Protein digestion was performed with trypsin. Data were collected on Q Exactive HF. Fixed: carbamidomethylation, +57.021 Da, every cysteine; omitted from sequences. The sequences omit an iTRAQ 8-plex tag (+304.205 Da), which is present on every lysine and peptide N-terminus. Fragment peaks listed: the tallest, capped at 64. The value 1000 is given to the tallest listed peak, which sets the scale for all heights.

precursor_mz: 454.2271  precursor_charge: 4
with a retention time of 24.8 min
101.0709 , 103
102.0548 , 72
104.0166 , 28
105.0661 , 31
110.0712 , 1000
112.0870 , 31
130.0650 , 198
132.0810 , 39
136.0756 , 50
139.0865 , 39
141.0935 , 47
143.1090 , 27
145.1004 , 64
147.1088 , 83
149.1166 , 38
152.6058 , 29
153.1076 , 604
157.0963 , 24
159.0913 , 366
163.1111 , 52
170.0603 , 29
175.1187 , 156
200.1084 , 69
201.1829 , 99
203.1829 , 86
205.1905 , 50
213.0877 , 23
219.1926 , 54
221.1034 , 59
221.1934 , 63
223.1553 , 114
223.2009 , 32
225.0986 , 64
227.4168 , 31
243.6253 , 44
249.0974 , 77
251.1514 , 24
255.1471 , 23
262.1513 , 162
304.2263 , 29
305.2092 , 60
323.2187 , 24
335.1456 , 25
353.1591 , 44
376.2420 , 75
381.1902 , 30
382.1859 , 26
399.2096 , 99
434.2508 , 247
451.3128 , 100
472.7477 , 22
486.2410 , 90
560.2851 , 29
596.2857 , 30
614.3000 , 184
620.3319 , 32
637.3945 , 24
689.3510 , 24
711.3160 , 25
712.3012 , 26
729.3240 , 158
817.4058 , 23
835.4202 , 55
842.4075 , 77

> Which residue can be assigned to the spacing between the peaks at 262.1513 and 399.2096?
A difference of 137.0583 is observed; it matches histidine (H), residue mass 137.0589.

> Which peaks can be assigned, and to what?
101.07 [immonium Q] | 102.05 [immonium E] | 110.07 [immonium H] | 112.09 [immonium R-NH3] | 159.09 [immonium W] | 175.12 [y1] | 200.11 [y3²⁺] | 223.16 [internal-HI-CO] | 225.10 [internal-SH] | 243.63 [y4²⁺] | 251.15 [internal-HI] | 262.15 [y2] | 335.15 [internal-SQH-H2O] | 353.16 [internal-SQH] | 382.19 [y3-NH3] | 399.21 [y3] | 434.25 [b1] | 486.24 [y4] | 596.29 [y6-H2O] | 614.30 [y6] | 620.33 [b2] | 689.35 [b3-H2O] | 711.32 [y7-H2O] | 712.30 [y7-NH3] | 729.32 [y7] | 817.41 [b4-H2O] | 835.42 [b4] | 842.41 [y8]

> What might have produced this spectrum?
EWSQHIN[+0.9840]GASHSR (prob. 99%)

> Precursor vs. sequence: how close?
The error is -0.9 ppm, given a calculated m/z of 454.2275.

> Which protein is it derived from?
Matrin-3 (MATR3, A0A8C2PFC6), residues 353 to 365.